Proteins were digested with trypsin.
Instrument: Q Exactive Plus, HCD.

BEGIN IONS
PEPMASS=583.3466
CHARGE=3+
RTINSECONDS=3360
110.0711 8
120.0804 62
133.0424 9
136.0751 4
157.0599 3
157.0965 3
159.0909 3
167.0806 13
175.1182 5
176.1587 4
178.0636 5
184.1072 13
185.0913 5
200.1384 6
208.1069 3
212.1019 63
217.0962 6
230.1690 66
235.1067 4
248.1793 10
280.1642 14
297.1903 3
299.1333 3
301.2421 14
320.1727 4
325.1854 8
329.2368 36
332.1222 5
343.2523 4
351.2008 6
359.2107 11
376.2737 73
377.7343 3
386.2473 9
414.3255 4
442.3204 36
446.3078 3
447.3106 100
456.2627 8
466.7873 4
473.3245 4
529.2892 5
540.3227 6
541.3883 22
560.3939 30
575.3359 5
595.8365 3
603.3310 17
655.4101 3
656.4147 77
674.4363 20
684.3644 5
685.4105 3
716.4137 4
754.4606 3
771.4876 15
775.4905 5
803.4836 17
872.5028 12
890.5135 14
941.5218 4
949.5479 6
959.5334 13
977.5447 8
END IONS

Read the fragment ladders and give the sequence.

The 3+ precursor at m/z 583.3466 corresponds to a neutral mass of 1747.018 Da.

y fragments, read from the C-terminus, starting with one water and one proton (19.018):
y1 376.2737: +357.2559 = K(+229.16)
y2 447.3106: +71.0369 = A
y3 560.3939: +113.0833 = L/I
y4 674.4363: +114.0424 = N
y5 771.4876: +97.0513 = P
Difference between MH+ and the last y ion: 976.54 = an unresolved gap

b-ion ladder, read starting at the N-terminus, from a single proton (1.007):
b1 329.2368: +328.2295 = V with the terminal +229.16
b2 442.3204: +113.0836 = L/I
b3 541.3883: +99.0679 = V
b4 656.4147: +115.0264 = D
b5 803.4836: +147.0689 = F
b6 890.5135: +87.0299 = S
b7 977.5447: +87.0312 = S

The peptide in the match is [TMT6plex]-VIVDFSSPNIAK[TMT6plex], at 1747.029 Da by calculation. Telling L from I takes more than these masses.

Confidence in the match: secure, 99%
Annotated peaks:
120.08: Imm-F
157.10: internal SP-28
167.08: internal SP-18
184.11: internal PN-28
185.09: internal SP
212.10: internal PN
217.10: internal FS-18
230.17: intact tag
235.11: internal FS
299.13: internal SPN
301.24: a1
325.19: internal PNI
329.24: b1
376.27: y1
377.73: y5-17^2
386.25: y5^2
414.33: a2
442.32: b2
447.31: y2
541.39: b3
560.39: y3
656.41: b4
674.44: y4
754.46: y5-17
771.49: y5
775.49: a5
803.48: b5
872.50: b6-18
890.51: b6
949.55: a7
959.53: b7-18
977.54: b7